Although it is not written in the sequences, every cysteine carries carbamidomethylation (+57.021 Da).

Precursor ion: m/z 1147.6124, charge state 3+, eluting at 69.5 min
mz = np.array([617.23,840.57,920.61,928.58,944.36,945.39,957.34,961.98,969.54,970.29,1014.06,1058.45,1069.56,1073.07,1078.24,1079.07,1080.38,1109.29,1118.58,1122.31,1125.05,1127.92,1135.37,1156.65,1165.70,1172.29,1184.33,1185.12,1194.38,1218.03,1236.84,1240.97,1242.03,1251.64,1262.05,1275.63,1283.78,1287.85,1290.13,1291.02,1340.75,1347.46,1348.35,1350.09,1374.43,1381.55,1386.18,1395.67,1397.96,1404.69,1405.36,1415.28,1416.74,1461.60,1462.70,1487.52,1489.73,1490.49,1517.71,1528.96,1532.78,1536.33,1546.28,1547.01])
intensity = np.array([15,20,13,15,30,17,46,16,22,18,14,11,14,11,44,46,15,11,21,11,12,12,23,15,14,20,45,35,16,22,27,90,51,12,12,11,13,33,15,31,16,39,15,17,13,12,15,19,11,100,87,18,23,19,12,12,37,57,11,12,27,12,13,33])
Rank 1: SDFNGLNNVLVIELGGNPLK[Label:13C(6)]NSGIENGAFQGLK[Label:13C(6)] (confidence 90%)
Calculated mass: 3439.8138 Da; Error: +0.4 ppm; Backbone bonds with an ion: 13 of 32; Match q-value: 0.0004; Protein: Decorin (Dcn, P28654); Position in protein: 163-195; Taxon: Mus musculus
Identified fragments: 617.23 [b6-NH3] | 840.57 [y8] | 928.58 [y18 2+] | 944.36 [b9-NH3] | 945.39 [b9-NH3 isotope] | 957.34 [y19 2+] | 969.54 [y9] | 1078.24 [y21 2+] | 1156.65 [b11-NH3] | 1184.33 [y23 2+] | 1236.84 [b24 2+] | 1240.97 [y24 2+] | 1290.13 [y25 2+] | 1340.75 [y13] | 1347.46 [y26 2+] | 1404.69 [y27 2+] | 1489.73 [y29 2+] | 1528.96 [b14] | 1546.28 [y30 2+]

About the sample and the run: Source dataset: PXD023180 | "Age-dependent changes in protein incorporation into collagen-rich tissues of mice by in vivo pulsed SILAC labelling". Derived from Mus musculus. Experimental condition: treatment: pulsed SILAC heavy lysine diet. enzyme=trypsin. The fragments were produced by CID. Low-resolution MS/MS; allow 0.5 m/z on fragment masses.